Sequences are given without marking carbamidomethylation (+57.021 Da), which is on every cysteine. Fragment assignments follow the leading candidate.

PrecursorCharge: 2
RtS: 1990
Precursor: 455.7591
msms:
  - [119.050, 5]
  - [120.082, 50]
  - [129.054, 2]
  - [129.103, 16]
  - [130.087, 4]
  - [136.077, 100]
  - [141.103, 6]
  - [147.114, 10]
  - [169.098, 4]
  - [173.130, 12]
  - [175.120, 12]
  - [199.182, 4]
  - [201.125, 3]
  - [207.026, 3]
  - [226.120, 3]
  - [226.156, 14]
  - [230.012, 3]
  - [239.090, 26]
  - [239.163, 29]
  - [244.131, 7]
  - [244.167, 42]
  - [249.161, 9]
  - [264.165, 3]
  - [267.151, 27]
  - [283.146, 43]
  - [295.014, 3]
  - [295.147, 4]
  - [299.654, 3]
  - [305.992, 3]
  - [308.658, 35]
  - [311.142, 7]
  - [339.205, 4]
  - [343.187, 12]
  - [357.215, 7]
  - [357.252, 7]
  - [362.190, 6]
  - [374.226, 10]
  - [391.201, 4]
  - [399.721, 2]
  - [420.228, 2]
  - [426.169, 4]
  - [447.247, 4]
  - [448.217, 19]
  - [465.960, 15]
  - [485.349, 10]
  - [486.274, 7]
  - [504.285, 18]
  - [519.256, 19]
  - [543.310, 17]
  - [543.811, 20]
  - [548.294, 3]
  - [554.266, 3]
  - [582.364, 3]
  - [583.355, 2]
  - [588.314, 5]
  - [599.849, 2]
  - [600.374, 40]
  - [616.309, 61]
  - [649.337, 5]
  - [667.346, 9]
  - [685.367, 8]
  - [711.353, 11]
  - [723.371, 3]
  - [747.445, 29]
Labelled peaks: 136.077 Imm-Y; 120.082 Imm-F; 283.146 a2; 244.167 y2; 600.374 y5; 747.445 y6; 504.285 internal-FDKL; 129.103 y1-H2O; 226.156 y2-H2O; 147.114 y1; 374.226 y6 2+; 485.349 y4; 667.346 b5; 311.142 b2; 244.131 internal-DK; 357.252 y3; 357.215 internal-DKL; 649.337 b5-H2O; 130.087 y1-NH3; 391.201 internal-FDK; 447.247 prec-NH3 2+; 426.169 b3; 582.364 y5-H2O; 554.266 b4; 583.355 y5-NH3
Proposed sequence: YFDKLPK (99%)
Calculated monoisotopic mass: 909.4960 Da; Error: +8.4 ppm; Explained intensity: 52%; Species: Homo sapiens; Residues the ladder does not order: none

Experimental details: The specimen is from Homo sapiens. The enzyme used for digestion was trypsin. Fragmentation technique: HCD.